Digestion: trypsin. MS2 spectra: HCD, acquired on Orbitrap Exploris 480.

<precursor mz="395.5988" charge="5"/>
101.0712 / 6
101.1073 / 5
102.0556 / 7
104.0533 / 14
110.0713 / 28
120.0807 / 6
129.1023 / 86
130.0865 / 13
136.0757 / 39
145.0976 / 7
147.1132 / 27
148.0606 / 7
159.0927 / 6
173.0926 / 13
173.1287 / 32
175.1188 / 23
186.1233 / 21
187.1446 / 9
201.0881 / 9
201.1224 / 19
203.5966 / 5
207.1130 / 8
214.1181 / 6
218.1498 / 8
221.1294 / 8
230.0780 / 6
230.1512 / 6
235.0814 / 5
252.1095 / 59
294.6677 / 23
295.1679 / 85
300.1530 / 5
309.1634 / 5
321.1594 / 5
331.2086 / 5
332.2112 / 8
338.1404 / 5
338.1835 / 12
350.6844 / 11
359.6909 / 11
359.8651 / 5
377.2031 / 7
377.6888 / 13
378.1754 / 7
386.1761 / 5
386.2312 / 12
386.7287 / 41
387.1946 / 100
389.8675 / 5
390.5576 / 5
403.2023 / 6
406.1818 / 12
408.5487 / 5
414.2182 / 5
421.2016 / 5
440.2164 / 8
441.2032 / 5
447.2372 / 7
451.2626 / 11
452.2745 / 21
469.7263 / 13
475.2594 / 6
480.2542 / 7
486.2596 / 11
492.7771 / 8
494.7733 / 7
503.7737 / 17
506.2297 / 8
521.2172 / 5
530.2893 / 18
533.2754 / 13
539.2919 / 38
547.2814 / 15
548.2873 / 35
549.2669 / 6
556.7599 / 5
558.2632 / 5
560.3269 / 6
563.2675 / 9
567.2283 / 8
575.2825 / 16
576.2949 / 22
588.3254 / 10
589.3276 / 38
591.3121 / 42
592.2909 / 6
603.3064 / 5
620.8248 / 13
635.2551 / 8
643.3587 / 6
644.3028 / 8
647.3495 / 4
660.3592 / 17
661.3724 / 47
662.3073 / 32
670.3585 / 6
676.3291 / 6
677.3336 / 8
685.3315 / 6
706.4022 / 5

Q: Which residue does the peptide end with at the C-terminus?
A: Lysine (K)

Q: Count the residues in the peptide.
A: Number of residues: 18.

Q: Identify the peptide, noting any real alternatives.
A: HNPGDNVYAGKDHTLHAK
Estimated probability: 99%

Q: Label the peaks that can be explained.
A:
- 129.1023: y1-H2O
- 252.1095: b2
- 136.0757: immonium Y
- 539.2919: y10^2
- 110.0713: immonium H
- 147.1132: y1
- 201.1224: y2-NH3
- 530.2893: y10-H2O^2
- 503.7737: y9^2
- 130.0865: y1-NH3
- 620.8248: y11^2
- 406.1818: b4
- 338.1835: y3-NH3
- 451.2626: y4-NH3
- 635.2551: b6
- 218.1498: y2
- 447.2372: y12^3
- 494.7733: y9-H2O^2
- 670.3585: y12^2
- 475.2594: y8^2
- 521.2172: b5
- 235.0814: b2-NH3
- 359.8651: y10^3
- 203.5966: b4^2
- 414.2182: y11^3
- 706.4022: y6
- 101.1073: immonium K

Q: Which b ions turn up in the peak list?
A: b2, b4, b5 and b6.

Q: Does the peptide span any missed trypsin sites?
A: 1; cleavage was missed after K11.

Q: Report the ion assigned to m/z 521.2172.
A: The peak at m/z 521.2172 comes from b5, that is, the first 5 residues (HNPGD), charge 1+.